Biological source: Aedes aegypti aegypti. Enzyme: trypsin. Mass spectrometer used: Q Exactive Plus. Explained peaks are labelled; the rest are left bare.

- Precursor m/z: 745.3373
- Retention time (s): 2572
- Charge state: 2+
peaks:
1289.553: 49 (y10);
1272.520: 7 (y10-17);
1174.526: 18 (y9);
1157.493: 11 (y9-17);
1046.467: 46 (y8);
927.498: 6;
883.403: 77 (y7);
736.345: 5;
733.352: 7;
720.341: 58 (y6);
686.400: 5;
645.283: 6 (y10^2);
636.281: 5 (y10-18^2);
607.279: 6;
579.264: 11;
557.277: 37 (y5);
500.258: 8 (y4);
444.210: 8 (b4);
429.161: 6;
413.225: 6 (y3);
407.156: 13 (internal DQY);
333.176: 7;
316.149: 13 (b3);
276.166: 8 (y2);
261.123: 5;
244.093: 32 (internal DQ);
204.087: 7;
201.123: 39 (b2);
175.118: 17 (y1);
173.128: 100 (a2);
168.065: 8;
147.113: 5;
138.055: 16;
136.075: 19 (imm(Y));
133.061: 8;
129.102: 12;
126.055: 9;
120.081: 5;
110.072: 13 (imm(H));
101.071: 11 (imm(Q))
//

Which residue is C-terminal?
Arginine (R)

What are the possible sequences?
#1 TVDQYYYGSHTR, confident, 99%